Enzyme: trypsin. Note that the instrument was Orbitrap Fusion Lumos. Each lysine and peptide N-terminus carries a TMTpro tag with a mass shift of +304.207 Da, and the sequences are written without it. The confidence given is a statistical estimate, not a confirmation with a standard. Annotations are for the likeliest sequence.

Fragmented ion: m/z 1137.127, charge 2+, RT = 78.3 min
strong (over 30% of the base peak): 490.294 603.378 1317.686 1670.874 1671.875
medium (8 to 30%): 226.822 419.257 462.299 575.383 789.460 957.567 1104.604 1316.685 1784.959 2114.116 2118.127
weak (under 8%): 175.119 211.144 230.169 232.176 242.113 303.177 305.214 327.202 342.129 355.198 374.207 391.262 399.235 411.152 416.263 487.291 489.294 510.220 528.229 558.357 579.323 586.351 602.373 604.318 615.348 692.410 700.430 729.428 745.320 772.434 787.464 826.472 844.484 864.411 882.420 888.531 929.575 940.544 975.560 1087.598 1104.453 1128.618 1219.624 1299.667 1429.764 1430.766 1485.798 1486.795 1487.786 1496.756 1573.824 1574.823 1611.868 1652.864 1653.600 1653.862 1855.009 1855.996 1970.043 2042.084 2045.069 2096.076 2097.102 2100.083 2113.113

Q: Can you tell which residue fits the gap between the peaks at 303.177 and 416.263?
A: The residue matching the gap of 113.086 is leucine or isoleucine (L/I), residue mass 113.084.

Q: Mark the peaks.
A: 175.119 -> y1; 211.144 -> int. IP; 242.113 -> int. PSG; 303.177 -> y2; 305.214 -> tag ion; 342.129 -> int. PDE; 355.198 -> int. IPSG; 374.207 -> int. PLY; 391.262 -> a1; 399.235 -> y3-17; 416.263 -> y3; 419.257 -> b1; 462.299 -> a2; 487.291 -> int. PLYL; 490.294 -> b2; 528.229 -> int. PDESV; 575.383 -> a3; 579.323 -> y4; 586.351 -> b3-17; 603.378 -> b3; 615.348 -> int. PLYLQ; 692.410 -> y5; 700.430 -> b4; 772.434 -> y6-17; 787.464 -> b5; 789.460 -> y6; 826.472 -> b6-18; 844.484 -> b6; 888.531 -> y7; 929.575 -> a7; 940.544 -> b7-17; 957.567 -> b7; 975.560 -> y8; 1104.604 -> y9; 1128.618 -> parent-17^2; 1219.624 -> y10; 1299.667 -> y11-17; 1316.685 -> y11; 1317.686 -> y11 M+1; 1429.764 -> y12; 1430.766 -> y12 M+1; 1486.795 -> y13; 1487.786 -> y13 M+1; 1573.824 -> y14; 1652.864 -> y15-18; 1670.874 -> y15; 1855.009 -> y17

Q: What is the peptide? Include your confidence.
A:
1. NAIPSGIPDESVPLYLQR (confidence 0.99)

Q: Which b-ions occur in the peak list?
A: b1, b2, b3, b4, b5, b6 and b7.